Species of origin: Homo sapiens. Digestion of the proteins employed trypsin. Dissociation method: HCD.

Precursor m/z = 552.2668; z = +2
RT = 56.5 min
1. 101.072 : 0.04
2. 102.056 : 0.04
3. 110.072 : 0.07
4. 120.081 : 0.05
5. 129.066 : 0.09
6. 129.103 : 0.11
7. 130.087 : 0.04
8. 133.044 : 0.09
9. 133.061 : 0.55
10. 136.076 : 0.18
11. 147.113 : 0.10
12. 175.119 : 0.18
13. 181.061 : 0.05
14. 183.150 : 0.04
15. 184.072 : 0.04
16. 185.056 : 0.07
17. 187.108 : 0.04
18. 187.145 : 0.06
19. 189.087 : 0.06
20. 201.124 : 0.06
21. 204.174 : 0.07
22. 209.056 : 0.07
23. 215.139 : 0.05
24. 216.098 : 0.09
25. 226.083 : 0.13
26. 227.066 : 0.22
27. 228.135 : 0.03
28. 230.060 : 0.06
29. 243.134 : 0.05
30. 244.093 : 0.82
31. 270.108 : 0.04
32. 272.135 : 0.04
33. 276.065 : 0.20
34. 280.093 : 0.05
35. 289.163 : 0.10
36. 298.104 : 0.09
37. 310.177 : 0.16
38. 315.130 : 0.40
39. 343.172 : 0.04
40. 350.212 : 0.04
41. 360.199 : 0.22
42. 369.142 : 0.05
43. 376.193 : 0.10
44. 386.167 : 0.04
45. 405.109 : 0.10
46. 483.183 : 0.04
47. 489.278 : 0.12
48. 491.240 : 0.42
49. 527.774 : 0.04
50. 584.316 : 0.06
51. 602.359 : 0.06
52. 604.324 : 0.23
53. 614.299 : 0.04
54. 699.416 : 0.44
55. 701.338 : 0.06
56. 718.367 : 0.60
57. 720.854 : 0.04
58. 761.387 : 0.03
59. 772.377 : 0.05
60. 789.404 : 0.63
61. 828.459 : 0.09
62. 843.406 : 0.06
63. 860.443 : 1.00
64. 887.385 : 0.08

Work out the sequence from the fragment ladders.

A precursor at m/z 552.2668 with charge 2+ means a neutral mass of 1102.519 Da.

The y series goes from the C-terminus, and its starting value is water plus a proton (19.018):
y1 175.119: +156.101 = R
y2 289.163: +114.044 = N
y3 360.199: +71.036 = A
y4 491.240: +131.041 = M
y5 604.324: +113.084 = L/I
y6 718.367: +114.043 = N
y7 789.404: +71.037 = A
y8 860.443: +71.039 = A
From: last y ion; to: whole peptide (MH+); difference: 243.08 = maybe D + Q, or E + N, or G + W; order not shown

b ladder, read from the N-terminal end, beginning with a proton (1.007):
b2 244.093: +243.086 = maybe D + Q, or E + N, or G + W; order not shown
b3 315.130: +71.037 = A
b4 386.167: +71.037 = A

From these steps alone: <243.086>AANLMANR. Leu and Ile weigh the same, so both are written L.

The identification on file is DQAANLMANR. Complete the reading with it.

DQ weighs 243.086, for the gap of 243.086.
Total: 1102.519 Da calculated, 1102.519 Da from the precursor.

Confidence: near certain, 99%
Peak identities: 860.443 y8+; 244.093 b2+; 789.404 y7+; 718.367 y6+; 491.240 y4+; 315.130 b3+; 604.324 y5+; 227.066 b2-NH3+; 360.199 y3+; 175.119 y1+; 226.083 b2-H2O+; 289.163 y2+; 216.098 a2+; 298.104 b3-NH3+; 701.338 y6-NH3+; 369.142 b4-NH3+; 772.377 y7-NH3+; 272.135 y2-NH3+; 101.072 imm. Q; 483.183 b5-NH3+; 386.167 b4+; 343.172 y3-NH3+; 228.135 NL internal
Likely also present: C[+57.0215]DEPILSNR (2+, m/z 552.26): 276.065 b2+; 376.193 y3+; 405.109 b3+; 489.278 y4+; 602.359 y5+; 699.416 y6+; 828.459 y7+